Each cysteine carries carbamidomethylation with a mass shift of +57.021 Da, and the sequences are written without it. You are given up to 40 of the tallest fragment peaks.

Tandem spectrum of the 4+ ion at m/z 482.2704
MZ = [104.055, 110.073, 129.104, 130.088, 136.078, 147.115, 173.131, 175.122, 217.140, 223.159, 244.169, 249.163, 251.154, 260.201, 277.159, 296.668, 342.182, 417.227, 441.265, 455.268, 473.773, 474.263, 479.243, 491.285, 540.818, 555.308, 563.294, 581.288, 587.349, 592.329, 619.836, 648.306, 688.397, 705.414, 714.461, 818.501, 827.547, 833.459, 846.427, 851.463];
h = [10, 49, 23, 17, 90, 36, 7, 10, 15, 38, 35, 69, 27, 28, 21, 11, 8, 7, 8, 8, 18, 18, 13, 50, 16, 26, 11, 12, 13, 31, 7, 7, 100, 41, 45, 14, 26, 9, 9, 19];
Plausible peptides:
* RVGGANYQVPIEVRPDR: 0.90
Mods: none
Molecular formula: C83H136N28O25
Calculated mass: 1925.0231 Da
Bonds covered: 5 of 16
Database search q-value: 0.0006
Protein match: Small ribosomal subunit protein uS7 (rpsG, A0A1D2LJ94)
Location: 79-95
Taxon: Brochothrix thermosphacta
Order taken from the database: R1-A5, Y7-Q8, P10-D16
Annotated peaks: 136.078 (imm(Y)), 175.122 (y(1)+), 441.265 (b(5)+), 491.285 (y(8)++), 540.818 (y(9)++), 555.308 (b(6)+), 846.427 (b(8)+)
Probable co-eluting peptide: HINNLLLK, charge 2, m/z 482.81; its peaks: 147.115 (y(1)+), 251.154 (b(2)+), 260.201 (y(2)+), 479.243 (b(4)+), 592.329 (b(5)+), 705.414 (b(6)+), 714.461 (y(6)+), 818.501 (b(7)+), 827.547 (y(7)+)

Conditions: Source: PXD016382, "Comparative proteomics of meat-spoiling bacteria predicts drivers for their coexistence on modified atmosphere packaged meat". Experimental condition: material: bacterial cells; medium: meat simulation medium; time: exponential growth phase. Enzyme used for proteolysis: trypsin. Instrument: Q Exactive HF-X (fragmentation by HCD).